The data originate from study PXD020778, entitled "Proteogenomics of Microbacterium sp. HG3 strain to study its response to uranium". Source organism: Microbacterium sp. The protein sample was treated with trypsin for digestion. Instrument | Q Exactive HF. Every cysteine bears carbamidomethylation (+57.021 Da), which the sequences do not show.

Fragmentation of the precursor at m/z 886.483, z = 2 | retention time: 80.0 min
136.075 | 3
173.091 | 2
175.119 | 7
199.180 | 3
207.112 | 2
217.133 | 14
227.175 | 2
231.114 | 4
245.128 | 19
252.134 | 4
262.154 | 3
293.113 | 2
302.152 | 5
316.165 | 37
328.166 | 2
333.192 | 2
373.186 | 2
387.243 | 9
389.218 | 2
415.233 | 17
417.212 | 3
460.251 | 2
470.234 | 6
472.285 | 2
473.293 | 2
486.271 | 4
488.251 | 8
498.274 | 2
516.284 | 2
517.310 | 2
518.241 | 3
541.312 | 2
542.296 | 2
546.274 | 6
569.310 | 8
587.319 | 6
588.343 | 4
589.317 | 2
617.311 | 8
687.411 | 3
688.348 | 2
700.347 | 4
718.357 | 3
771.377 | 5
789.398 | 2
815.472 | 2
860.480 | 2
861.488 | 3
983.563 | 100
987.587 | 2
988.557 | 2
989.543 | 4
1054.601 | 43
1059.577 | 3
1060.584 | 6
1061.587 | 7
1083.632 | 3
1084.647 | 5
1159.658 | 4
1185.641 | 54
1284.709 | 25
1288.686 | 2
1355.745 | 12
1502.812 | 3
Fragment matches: 983.563 is y10; 1185.641 is y12; 1054.601 is y11; 316.165 is PFA internal; 1284.709 is y13; 245.128 is PF internal; 415.233 is PFAV internal; 217.133 is PF-CO internal; 1355.745 is y14; 569.310 is b6-H2O; 488.251 is b5; 617.311 is PFAVMA internal; 175.119 is y1; 587.319 is b6; 470.234 is b5-H2O; 546.274 is PFAVM internal; 302.152 is AVM internal; 771.377 is b8-H2O; 252.134 is b3-H2O; 700.347 is b7-H2O; 588.343 is y6; 718.357 is b7; 417.212 is b4; 1502.812 is y15; 687.411 is y7; 815.472 is y8; 517.310 is y5; 789.398 is b8; 389.218 is a4; 173.091 is b2
Candidate: ATPFAVMAPAQVAGSVVR
How sure: very strong, 99%
Alternative assignments: none close
PTMs: none | Share of listed intensity explained: 80% | Measured neutral mass: 1770.951 Da | Order taken from the database: A1-T2, P9-A10, G14-V17